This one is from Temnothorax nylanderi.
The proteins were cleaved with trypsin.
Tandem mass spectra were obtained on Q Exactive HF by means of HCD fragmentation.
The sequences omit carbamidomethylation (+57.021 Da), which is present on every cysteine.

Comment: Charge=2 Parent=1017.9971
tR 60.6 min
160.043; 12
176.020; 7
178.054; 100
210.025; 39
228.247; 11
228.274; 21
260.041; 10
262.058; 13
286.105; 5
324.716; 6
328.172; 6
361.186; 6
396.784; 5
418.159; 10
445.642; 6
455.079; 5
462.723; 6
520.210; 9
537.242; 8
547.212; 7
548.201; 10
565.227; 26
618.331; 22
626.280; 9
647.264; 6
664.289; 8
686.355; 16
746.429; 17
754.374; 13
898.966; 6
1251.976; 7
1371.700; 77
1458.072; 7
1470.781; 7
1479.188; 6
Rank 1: SSENFVPGNEIDKPCTIK 90%
Modified residues: only the fixed ones
Molecular formula: C87H139N23O31S
Calculated monoisotopic mass: 2033.9728 Da
Bond coverage: 5 of 17
Neutral mass: 2033.980 Da
Order not shown by the fragments: S1-N4, P7-D12, P14-K18
Assignments:
y5 618.331
y6 +K 746.429
y12 1371.700
y12++ 686.355
y13 +V 1470.781
b4 418.159
b5 +F 565.227
b6 +V 664.289
b3-H2O 286.105
b5-H2O 547.212
b5-NH3 548.201
b6-NH3 647.264
int(NFV) 361.186
int(PGNEID) 626.280